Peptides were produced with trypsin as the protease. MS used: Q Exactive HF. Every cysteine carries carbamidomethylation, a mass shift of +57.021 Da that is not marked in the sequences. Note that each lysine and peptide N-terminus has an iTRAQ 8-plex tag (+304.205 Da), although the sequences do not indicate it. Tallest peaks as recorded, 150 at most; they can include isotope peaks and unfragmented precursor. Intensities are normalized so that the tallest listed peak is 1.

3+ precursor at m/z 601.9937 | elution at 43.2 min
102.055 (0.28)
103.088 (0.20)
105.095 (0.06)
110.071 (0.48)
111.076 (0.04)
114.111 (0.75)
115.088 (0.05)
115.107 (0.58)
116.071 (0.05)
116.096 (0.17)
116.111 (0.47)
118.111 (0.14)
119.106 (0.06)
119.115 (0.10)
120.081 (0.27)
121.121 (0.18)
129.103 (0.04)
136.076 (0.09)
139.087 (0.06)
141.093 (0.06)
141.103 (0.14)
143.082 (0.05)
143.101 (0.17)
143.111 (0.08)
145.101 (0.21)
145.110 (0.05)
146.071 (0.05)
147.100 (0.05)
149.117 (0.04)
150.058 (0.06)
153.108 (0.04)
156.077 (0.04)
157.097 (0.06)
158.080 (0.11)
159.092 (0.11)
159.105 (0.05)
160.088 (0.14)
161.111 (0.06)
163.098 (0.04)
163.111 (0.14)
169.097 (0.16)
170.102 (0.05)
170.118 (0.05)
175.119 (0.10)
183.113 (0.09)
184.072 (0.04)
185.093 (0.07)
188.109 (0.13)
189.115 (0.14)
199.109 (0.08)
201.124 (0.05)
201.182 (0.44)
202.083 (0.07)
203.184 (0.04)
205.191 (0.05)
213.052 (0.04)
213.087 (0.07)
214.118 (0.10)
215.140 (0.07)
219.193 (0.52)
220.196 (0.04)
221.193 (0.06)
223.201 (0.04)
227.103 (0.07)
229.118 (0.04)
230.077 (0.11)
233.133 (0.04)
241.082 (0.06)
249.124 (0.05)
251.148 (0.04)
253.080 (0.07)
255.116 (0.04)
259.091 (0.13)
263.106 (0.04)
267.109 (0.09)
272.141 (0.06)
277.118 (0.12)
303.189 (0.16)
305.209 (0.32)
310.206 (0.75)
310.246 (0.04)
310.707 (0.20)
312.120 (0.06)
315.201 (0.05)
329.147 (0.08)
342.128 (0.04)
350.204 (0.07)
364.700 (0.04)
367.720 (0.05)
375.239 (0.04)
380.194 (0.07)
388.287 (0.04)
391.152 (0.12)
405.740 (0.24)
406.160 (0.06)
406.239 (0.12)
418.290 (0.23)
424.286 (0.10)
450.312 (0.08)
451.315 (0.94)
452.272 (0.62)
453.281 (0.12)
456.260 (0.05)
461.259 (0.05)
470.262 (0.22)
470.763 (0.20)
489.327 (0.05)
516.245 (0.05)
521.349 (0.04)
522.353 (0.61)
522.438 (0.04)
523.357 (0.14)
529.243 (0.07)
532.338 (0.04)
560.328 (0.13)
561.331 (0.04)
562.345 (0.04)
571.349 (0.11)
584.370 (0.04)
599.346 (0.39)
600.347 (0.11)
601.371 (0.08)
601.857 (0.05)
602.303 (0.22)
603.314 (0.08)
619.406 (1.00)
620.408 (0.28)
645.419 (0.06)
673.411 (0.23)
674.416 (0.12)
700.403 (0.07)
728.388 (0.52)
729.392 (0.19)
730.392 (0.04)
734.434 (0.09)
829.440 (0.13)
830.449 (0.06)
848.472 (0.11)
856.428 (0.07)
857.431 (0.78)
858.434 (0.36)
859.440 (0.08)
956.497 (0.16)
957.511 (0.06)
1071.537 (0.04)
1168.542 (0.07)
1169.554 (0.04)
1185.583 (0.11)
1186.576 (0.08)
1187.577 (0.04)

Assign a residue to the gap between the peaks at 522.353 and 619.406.
The spacing comes out at 97.053. That corresponds to proline (P), residue mass 97.053.

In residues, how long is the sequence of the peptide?
Length: 10 residues.

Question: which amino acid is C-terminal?
Lysine, written K.

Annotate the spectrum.
451.315 -> y1 | 522.353 -> y2 | 619.406 -> y3 | 310.206 -> y3++ | 734.434 -> y4 | 367.720 -> y4++ | 848.472 -> y5 | 599.346 -> b2 | 728.388 -> b3 | 857.431 -> b4 | 956.497 -> b5 | 1168.542 -> b7-NH3 | 424.286 -> a1 | 571.349 -> a2 | 829.440 -> a4 | 329.147 -> int. VND | 406.160 -> int. FEE | 102.055 -> E immonium | 305.209 -> cleaved tag | 114.111 -> reporter | 115.107 -> reporter | 116.111 -> reporter | 118.111 -> reporter | 119.106 -> reporter | 119.115 -> reporter | 121.121 -> reporter | 310.707 -> y3++ M+1 | 523.357 -> y2 M+1 | 600.347 -> b2 M+1 | 620.408 -> y3 M+1 | 729.392 -> b3 M+1 | 730.392 -> b3 M+2 | 830.449 -> a4 M+1 | 858.434 -> b4 M+1 | 859.440 -> b4 M+2 | 1169.554 -> b7-NH3 M+1

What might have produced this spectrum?
FFEEVNDPAK (0.99)